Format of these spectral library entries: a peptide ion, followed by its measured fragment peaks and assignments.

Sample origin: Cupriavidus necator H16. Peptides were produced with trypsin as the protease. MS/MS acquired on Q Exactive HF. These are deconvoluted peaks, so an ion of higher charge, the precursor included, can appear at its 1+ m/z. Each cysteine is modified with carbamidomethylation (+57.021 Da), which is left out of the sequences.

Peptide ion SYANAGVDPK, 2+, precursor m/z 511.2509
101.108=2(K immonium) 119.049=1 129.102=13(y1-H2O+) 130.086=3(y1-NH3+) 135.069=1 136.076=33(Y immonium) 141.066=2 147.113=9(y1+)
158.093=3(internal-AN-CO) 160.076=4 169.061=2 178.086=11 186.087=10(internal-AN) 207.113=2(internal-YA-CO) 209.129=1 210.986=4
223.108=100(a2+) 226.156=9(y2-H2O+) 235.109=1(internal-YA) 243.109=2(internal-NAG) 244.166=67(y2+) 251.103=25(b2+) 257.125=2(internal-ANA) 297.120=3
304.131=2(b3-H2O+) 314.145=1(internal-ANAG) 322.140=2(b3+) 341.179=3(y3-H2O+) 343.161=4(internal-AGVD) 359.193=3(y3+) 368.193=1 391.159=1
413.215=1 457.206=2 515.284=7(y5+) 528.241=5 586.318=6(y6+) 700.361=5(y7+) 771.399=9(y8+)
How sure: confident, 99%

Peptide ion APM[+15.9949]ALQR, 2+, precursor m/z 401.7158
101.071=11(Q immonium) 102.055=15 110.072=43 112.087=10(R-NH3 immonium) 113.560=11 115.087=53 120.081=39 129.067=11
129.103=56 130.086=18 130.097=13 141.103=89(a2+) 143.081=32 143.118=15 153.102=47 155.082=14
158.093=15(y1-NH3+) 169.097=37(b2+) 173.092=15 175.119=80(y1+) 181.097=21 200.103=15 210.410=17 210.434=47
217.100=16 243.243=9 245.094=22 252.133=13(b3-CH4SO+) 286.148=16(y2-NH3+) 295.010=10 303.176=18(y2+) 334.198=16(y6-CH4SO++)
366.196=37(y6++) 416.263=24(y3+) 487.298=100(y4+) 570.337=96(y5-CH4SO+) 603.304=14 634.333=48(y5+) 660.325=22 779.865=13
How sure: confident, 99%

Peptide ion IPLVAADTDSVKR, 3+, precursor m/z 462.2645
102.055=5 110.071=6 115.087=12(internal-AA-CO) 116.071=4 120.081=6 129.103=16 141.065=4 143.081=9(internal-AA)
143.118=19(internal-VA-CO) 147.113=4 159.077=3 159.113=4 171.113=24(internal-VA) 175.119=26(y1+) 183.149=100(a2+) 185.165=31(internal-LV-CO)
197.128=3 199.071=4 211.091=12 211.145=68(b2+) 213.160=15(internal-LV) 258.109=6(internal-AAD) 284.197=3(internal-LVA) 303.212=5(y2+)
310.212=10(internal-PLV) 324.225=3(b3+) 359.030=5 381.248=5(internal-PLVA) 402.282=5(y3+) 452.287=3(internal-PLVAA) 489.315=19(y4+) 567.316=3(internal-PLVAAD)
604.343=12(y5+) 705.385=11(y6+) 737.305=3 820.417=13(y7+) 821.402=3 891.452=19(y8+) 962.489=28(y9+) 1061.553=6(y10+)
How sure: confident, 99%